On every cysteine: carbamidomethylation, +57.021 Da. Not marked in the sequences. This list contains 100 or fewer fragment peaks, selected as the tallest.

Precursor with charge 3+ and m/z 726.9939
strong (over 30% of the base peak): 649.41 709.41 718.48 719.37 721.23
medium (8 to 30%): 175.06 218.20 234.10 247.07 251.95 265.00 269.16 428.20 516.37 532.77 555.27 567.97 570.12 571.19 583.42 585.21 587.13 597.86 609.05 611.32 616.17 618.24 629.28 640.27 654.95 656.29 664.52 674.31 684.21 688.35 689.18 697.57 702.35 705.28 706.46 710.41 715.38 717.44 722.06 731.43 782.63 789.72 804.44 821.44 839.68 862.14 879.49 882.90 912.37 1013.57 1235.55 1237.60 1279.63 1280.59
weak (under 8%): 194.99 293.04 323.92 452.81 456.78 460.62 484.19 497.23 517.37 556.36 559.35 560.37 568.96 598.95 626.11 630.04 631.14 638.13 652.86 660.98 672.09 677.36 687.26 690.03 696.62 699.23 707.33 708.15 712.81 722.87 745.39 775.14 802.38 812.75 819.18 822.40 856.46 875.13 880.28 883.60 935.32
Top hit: EYEGHEDK[Label:13C(6)15N(2)]AAEGHYASQNK[Label:13C(6)15N(2)]
Match confidence: 0.99
Elemental formula: C79[13C]12H131N23[15N]4O35
Protein match: Angiomotin-like protein 1 (AMOTL1, Q8IY63)
Residues: 533-551
Residues whose order the peaks leave open: G4-H5, D7-A10, S16-Q17, N18-K19
Fragment ions: y2 +NK[Label:13C(6)15N(2)] (269.16); y4 +SQ (484.19); y5 +A (555.27); y6 +Y (718.48); y7^2 +H (428.20); y8 +G (912.37); y8^2 (456.78); y14^2 (782.63); y16^2 +GH (879.49); y18^3 +YE (684.21); b2 +EY (293.04); b5 +EGH (616.17); b6 +E (745.39); b10^2 (570.12); b13^2 +EGH (731.43); b14^2 +Y (812.75); b16-18^2 (882.90); precursor-18^3 (721.23); y5 13C (556.36); y6 13C (719.37)

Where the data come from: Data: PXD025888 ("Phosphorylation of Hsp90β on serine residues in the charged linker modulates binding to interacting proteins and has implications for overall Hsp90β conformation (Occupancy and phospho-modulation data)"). Material from Homo sapiens was analysed. Analysis was carried out on Orbitrap Fusion. Fragment tolerance: 0.5 m/z.